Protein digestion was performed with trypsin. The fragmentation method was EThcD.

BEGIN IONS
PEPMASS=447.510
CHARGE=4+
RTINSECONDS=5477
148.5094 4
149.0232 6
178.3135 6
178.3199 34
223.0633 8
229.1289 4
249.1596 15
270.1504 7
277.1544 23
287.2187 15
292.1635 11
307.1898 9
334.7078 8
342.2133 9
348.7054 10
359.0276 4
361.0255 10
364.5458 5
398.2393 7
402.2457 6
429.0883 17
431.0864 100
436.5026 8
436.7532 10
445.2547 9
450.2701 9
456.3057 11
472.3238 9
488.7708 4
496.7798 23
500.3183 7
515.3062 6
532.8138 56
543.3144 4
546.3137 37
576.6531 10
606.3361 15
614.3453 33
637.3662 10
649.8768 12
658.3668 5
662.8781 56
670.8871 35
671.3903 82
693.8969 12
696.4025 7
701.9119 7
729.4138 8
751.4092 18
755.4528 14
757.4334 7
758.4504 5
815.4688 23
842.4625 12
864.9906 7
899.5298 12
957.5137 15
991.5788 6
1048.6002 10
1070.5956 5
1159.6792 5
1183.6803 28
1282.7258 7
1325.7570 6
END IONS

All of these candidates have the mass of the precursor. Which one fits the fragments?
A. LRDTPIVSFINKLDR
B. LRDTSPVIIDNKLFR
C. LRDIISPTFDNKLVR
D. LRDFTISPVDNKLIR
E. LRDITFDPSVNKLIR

The answer is LRDTPIVSFINKLDR, option A.

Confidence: confident
Annotation:
287.2187  c2
292.1635  b5^2
348.7054  b6^2
364.5458  y9^3
398.2393  b7^2
402.2457  c3
445.2547  z7^2
450.2701  c8^2
488.7708  z8^2
496.7798  y8^2
515.3062  z4
546.3137  y9^2
637.3662  c11^2
693.8969  z12^2
696.4025  b6
701.9119  y12^2
751.4092  z13^2
758.4504  y6
815.4688  c14^2
899.5298  c8
1159.6792  c10